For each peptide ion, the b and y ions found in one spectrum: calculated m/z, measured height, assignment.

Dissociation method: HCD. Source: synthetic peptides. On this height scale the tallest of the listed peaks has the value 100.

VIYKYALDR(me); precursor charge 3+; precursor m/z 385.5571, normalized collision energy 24
- 189.135|8 (y1)
- 213.160|9 (b2)
- 304.162|6 (y2)
- 390.224|33 (y6++)
- 417.246|12 (y3)
- 471.756|63 (y7++)
- 488.283|26 (y4)
- 528.298|34 (y8++)
- 651.346|100 (y5)
- 738.419|1 (b6)
- 779.441|16 (y6)
- 942.504|3 (y7)

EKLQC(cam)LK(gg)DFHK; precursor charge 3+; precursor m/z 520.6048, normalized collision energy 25
- 147.113|17 (y1)
- 258.145|4 (b2)
- 284.172|8 (y2)
- 371.229|8 (b3)
- 394.706|11 (y5++)
- 431.240|17 (y3)
- 451.248|8 (y6++)
- 507.774|2 (b7++)
- 531.263|33 (y7++)
- 546.267|26 (y4)
- 565.287|2 (b8++)
- 595.293|20 (y8++)
- 651.835|100 (y9++)
- 659.318|6 (b5)
- 707.351|23 (b10++)
- 715.882|6 (y10++)
- 772.402|4 (b6)
- 788.405|24 (y5)
- 901.489|4 (y6)
- 1061.520|8 (y7)

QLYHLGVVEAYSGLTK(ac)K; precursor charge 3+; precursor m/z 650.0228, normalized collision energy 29
- 147.113|9 (y1)
- 242.150|5 (b2)
- 317.218|19 (y2)
- 338.205|5 (y6++)
- 356.692|2 (b6++)
- 406.227|10 (b7++)
- 418.266|27 (y3)
- 419.737|7 (y7++)
- 455.761|8 (b8++)
- 520.282|24 (b9++)
- 531.350|10 (y4)
- 555.801|12 (b10++)
- 588.372|59 (y5)
- 637.332|4 (b11++)
- 655.356|5 (b5)
- 675.404|100 (y6)
- 712.378|9 (b6)
- 811.446|33 (b7)
- 838.467|50 (y7)
- 853.959|2 (y15++)
- 909.504|34 (y8)
- 910.515|34 (b8)
- 1038.547|24 (y9)
- 1039.557|27 (b9)
- 1110.594|22 (b10)
- 1137.615|2 (y10)

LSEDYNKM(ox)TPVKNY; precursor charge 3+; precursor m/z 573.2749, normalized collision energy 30
- 182.081|11 (y1)
- 201.123|53 (b2)
- 296.124|21 (y2)
- 310.674|13 (y5++)
- 330.166|3 (b3)
- 424.219|36 (y3)
- 425.701|2 (b7++)
- 445.193|6 (b4)
- 498.763|4 (y8++)
- 523.287|6 (y4)
- 549.742|3 (b9++)
- 555.784|9 (y9++)
- 620.340|48 (y5)
- 637.316|17 (y10++)
- 694.829|25 (y11++)
- 721.388|18 (y6)
- 759.351|48 (y12++)
- 768.872|6 (b13++)
- 802.867|100 (y13++)
- 850.394|10 (b7)
- 868.423|7 (y7)
- 996.518|3 (y8)
- 1098.477|4 (b9)
- 1110.561|3 (y9)

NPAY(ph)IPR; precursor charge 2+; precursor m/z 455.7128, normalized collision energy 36
- 175.119|22 (y1)
- 212.103|7 (b2)
- 272.172|85 (y2)
- 283.140|2 (b3)
- 350.165|2 (y5++)
- 385.256|14 (y3)
- 398.691|30 (y6++)
- 628.285|100 (y4)
- 699.323|68 (y5)
- 796.375|6 (y6)

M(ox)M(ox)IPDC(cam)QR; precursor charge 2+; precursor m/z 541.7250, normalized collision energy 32
- 175.119|2 (y1)
- 295.078|33 (b2)
- 338.148|5 (y5++)
- 408.162|10 (b3)
- 463.208|10 (y3)
- 578.235|3 (y4)
- 675.288|100 (y5)
- 788.372|20 (y6)
- 935.407|2 (y7)

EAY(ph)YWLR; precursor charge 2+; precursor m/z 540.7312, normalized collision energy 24
- 175.119|62 (y1)
- 201.087|6 (b2)
- 288.203|71 (y2)
- 440.691|7 (y5++)
- 444.117|3 (b3)
- 474.282|100 (y3)
- 476.210|15 (y6++)
- 637.346|59 (y4)
- 880.375|46 (y5)
- 951.412|4 (y6)

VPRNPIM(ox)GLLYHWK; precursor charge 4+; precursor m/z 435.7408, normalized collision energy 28
- 147.113|14 (y1)
- 197.128|3 (b2)
- 234.140|6 (b4++)
- 235.629|2 (y3++)
- 282.666|17 (b5++)
- 317.161|5 (y4++)
- 333.192|35 (y2)
- 339.208|5 (b6++)
- 353.230|2 (b3)
- 355.185|4 (y8+++)
- 373.703|10 (y5++)
- 412.726|3 (b7++)
- 425.230|10 (y10+++)
- 430.245|7 (y6++)
- 441.237|6 (b8++)
- 458.756|13 (y7++)
- 467.272|100 (b4)
- 469.924|1 (b12+++)
- 470.251|28 (y3)
- 515.278|2 (y12+++)
- 532.273|64 (y8++)
- 547.629|58 (y13+++)
- 564.325|3 (b5)
- 588.815|4 (y9++)
- 633.314|49 (y4)
- 637.342|2 (y10++)
- 677.409|3 (b6)
- 746.398|61 (y5)
- 772.414|3 (y12++)
- 859.482|9 (y6)
- 916.504|35 (y7)
- 1063.539|20 (y8)

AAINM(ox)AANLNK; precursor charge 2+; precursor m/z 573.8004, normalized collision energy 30
- 143.081|19 (b2)
- 147.113|30 (y1)
- 256.166|11 (b3)
- 261.156|35 (y2)
- 370.208|6 (b4)
- 374.240|10 (y3)
- 389.200|6 (y7++)
- 446.221|33 (y8++)
- 488.283|27 (y4)
- 502.763|22 (y9++)
- 517.244|11 (b5)
- 559.320|36 (y5)
- 630.357|56 (y6)
- 773.361|4 (b8)
- 777.392|42 (y7)
- 886.445|10 (b9)
- 891.435|100 (y8)
- 1004.519|15 (y9)

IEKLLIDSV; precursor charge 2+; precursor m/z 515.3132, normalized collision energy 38
- 118.086|76 (y1)
- 205.118|100 (y2)
- 243.134|34 (b2)
- 320.145|9 (y3)
- 371.229|57 (b3)
- 433.229|3 (y4)
- 484.313|99 (b4)
- 546.313|2 (y5)
- 597.397|49 (b5)
- 659.397|1 (y6)
- 710.481|9 (b6)
- 787.492|14 (y7)
- 825.508|5 (b7)
- 916.535|6 (y8)

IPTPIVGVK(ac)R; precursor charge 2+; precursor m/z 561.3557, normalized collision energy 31
- 175.119|3 (y1)
- 211.144|27 (b2)
- 312.192|21 (b3)
- 345.224|1 (y2)
- 405.763|73 (y7++)
- 409.245|3 (b4)
- 444.293|2 (y3)
- 456.287|13 (y8++)
- 501.314|26 (y4)
- 504.814|24 (y9++)
- 522.329|1 (b5)
- 600.383|36 (y5)
- 713.467|11 (y6)
- 810.520|100 (y7)
- 911.567|34 (y8)
- 1008.620|11 (y9)

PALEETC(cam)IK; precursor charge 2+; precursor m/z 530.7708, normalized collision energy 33
- 147.113|43 (y1)
- 169.097|99 (b2)
- 260.197|26 (y2)
- 282.181|18 (b3)
- 420.228|23 (y3)
- 521.275|35 (y4)
- 540.266|8 (b5)
- 641.314|4 (b6)
- 650.318|34 (y5)
- 779.360|63 (y6)
- 892.444|100 (y7)
- 963.482|80 (y8)